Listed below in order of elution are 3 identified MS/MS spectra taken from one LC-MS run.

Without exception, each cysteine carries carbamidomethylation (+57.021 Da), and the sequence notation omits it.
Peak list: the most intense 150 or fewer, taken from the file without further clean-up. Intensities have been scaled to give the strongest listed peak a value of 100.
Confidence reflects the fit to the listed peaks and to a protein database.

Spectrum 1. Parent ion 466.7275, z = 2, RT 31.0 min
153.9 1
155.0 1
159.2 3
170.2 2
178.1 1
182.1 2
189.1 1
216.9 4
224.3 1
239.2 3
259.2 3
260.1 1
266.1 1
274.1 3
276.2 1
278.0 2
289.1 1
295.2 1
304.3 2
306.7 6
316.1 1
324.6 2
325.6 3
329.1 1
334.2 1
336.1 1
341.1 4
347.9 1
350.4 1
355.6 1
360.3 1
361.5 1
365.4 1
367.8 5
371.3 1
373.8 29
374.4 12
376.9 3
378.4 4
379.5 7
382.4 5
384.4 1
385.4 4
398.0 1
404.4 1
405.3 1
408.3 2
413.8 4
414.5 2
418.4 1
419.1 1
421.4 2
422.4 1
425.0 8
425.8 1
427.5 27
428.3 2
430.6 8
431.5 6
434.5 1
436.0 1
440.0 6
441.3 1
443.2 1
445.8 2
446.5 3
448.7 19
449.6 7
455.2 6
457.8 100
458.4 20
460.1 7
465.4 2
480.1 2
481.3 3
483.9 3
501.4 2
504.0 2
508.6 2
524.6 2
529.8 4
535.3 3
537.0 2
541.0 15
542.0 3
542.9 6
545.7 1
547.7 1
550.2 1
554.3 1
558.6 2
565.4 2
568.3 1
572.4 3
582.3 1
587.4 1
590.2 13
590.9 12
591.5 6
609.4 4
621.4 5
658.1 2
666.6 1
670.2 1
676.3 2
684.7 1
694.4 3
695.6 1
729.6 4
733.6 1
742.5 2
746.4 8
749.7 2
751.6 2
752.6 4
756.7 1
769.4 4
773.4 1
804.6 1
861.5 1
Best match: ADHKIEGY
Match probability: 99%
Explained peaks:
- 182.1: y1
- 239.2: y2
- 481.3: y4
- 609.4: y5
- 746.4: y6
- 373.8: y6²⁺
- 694.4: b6
- 676.3: b6-H2O
- 457.8: precursor-H2O²⁺

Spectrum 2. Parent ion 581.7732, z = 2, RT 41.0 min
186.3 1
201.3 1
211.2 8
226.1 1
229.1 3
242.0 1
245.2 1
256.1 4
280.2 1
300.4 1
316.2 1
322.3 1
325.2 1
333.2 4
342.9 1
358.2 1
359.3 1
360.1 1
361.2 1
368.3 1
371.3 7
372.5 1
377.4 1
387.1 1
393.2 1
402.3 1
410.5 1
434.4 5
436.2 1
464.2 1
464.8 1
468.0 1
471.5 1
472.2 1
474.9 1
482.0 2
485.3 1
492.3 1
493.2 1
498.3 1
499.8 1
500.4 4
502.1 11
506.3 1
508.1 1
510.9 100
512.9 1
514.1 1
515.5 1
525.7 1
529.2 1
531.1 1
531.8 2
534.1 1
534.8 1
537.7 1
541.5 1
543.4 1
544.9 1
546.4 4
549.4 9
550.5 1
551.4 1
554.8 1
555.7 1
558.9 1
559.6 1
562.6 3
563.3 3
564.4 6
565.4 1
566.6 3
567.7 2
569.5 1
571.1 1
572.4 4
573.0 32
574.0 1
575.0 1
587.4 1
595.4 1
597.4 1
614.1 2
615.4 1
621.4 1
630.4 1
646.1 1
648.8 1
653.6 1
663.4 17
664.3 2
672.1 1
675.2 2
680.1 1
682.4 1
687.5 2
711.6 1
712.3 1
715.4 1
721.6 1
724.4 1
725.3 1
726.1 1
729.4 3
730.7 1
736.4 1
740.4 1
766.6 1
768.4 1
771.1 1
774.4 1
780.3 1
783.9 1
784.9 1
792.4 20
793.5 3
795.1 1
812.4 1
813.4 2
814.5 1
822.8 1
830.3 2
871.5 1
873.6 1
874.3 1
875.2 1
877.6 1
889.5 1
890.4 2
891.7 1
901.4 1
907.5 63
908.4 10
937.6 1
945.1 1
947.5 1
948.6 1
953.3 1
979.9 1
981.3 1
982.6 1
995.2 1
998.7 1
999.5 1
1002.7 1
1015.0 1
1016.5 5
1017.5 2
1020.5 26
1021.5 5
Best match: AALDENDTWK
Match probability: 99%
Explained peaks:
- 333.2: y2
- 434.4: y3
- 549.4: y4
- 663.4: y5
- 792.4: y6
- 907.5: y7
- 1020.5: y8
- 510.9: y8²⁺
- 546.4: y9²⁺
- 371.3: b4
- 500.4: b5
- 729.4: b7
- 830.3: b8
- 1016.5: b9
- 573.0: precursor-H2O²⁺
- 550.5: y4 13C
- 664.3: y5 13C
- 793.5: y6 13C
- 908.4: y7 13C
- 1017.5: b9 13C
- 1021.5: y8 13C

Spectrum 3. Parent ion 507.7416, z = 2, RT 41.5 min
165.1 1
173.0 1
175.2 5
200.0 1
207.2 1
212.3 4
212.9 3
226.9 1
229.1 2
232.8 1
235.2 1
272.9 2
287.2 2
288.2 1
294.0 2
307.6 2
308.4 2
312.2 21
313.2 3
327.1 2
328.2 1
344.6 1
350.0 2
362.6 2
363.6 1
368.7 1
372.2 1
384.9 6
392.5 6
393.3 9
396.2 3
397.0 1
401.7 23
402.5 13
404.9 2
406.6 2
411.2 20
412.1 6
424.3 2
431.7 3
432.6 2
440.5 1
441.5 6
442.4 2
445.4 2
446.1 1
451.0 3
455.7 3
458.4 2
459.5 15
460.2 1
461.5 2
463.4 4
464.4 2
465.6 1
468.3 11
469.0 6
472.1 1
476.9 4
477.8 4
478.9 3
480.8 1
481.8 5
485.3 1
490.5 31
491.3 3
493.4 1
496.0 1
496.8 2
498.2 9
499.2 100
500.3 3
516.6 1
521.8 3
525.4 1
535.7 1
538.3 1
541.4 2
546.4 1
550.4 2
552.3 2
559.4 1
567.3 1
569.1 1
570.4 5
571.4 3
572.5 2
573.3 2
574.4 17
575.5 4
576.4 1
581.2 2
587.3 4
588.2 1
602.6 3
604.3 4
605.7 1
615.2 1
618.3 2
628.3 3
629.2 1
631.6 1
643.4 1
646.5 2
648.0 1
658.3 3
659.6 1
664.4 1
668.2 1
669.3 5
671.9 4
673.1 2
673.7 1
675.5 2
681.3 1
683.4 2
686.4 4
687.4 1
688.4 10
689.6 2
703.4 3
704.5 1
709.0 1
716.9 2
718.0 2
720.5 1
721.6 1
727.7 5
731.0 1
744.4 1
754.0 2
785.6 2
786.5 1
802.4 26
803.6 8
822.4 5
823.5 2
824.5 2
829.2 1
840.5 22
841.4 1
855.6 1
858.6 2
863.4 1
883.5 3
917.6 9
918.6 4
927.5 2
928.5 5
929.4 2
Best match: PDNNYVHR
Match probability: 99%
Explained peaks:
- 175.2: y1
- 312.2: y2
- 411.2: y3
- 574.4: y4
- 688.4: y5
- 802.4: y6
- 401.7: y6²⁺
- 917.6: y7
- 459.5: y7²⁺
- 604.3: b5
- 703.4: b6
- 840.5: b7
- 393.3: y3-H2O
- 424.3: b4-NH3
- 587.3: b5-NH3
- 686.4: b6-NH3
- 822.4: b7-H2O
- 499.2: precursor-H2O²⁺
- 412.1: y3 13C
- 575.5: y4 13C
- 588.2: b5-NH3 13C
- 687.4: b6-NH3 13C
- 689.6: y5 13C
- 704.5: b6 13C
- 803.6: y6 13C
- 841.4: b7 13C
- 918.6: y7 13C

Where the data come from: The material is from Oncorhynchus mykiss. The study measures proteome changes in rainbow trout eggs across the oocyte-to-zygote transition using label-free quantification. Eggs from six females were sampled unfertilized and at 50 min, 200 min and 15 h after fertilization. Conditions of this sample: material: egg; extract: 1% SDS lysate, in-gel trypsin digest. Digestion enzyme: trypsin. Which instrument and fragmentation? LTQ Orbitrap Elite and CID. Fragment masses are of low resolution, good to about 0.5 m/z.